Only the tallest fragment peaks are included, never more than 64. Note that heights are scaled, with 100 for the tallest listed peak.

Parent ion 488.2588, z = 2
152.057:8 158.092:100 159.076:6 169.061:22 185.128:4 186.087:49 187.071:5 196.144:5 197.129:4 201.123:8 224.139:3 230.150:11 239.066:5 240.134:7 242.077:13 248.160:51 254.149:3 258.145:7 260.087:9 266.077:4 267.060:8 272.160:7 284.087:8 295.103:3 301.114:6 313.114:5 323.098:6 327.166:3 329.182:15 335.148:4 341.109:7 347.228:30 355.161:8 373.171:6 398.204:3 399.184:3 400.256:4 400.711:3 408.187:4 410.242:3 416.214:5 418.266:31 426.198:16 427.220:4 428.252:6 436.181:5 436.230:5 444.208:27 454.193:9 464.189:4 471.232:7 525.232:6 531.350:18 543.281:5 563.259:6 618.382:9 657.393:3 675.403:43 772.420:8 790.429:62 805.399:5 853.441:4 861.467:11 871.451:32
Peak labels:
248.160: y2 +TK
347.228: y3 +V
418.266: y4 +A
531.350: y5 +L
618.382: y6 +S
675.403: y7 +G
790.429: y8 +D
861.467: y9 +A
186.087: b2 +NA
301.114: b3 +D
230.150: y2-H2O
400.256: y4-H2O
657.393: y7-H2O
772.420: y8-H2O
169.061: b2-NH3
284.087: b3-NH3
341.109: b4-NH3
158.092: a2
159.076: internal AD-CO
185.128: internal LA
187.071: internal AD
201.123: internal SL
240.134: internal GSL-H2O
242.077: internal DGS-H2O
254.149: internal SLA-H2O
258.145: internal GSL
260.087: internal DGS
272.160: internal SLA
329.182: internal GSLA
373.171: internal DGSL
Best match: NADGSLAVTK
P(correct): 0.99
Formula: C40H70N12O16
Mass error: -0.2 ppm
Share of listed intensity explained: 71%
Backbone bonds with an ion: 8 of 9
Stretches of unproven order: T9-K10

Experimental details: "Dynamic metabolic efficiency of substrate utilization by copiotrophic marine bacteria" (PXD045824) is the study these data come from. Species in the dataset: Alteromonas macleodii and Ruegeria pomeroyi DSS-3. The sample: strain: DSS-3; material: cells; medium: glucose + acetate. Proteolysis: trypsin. Spectrometer: Orbitrap Fusion.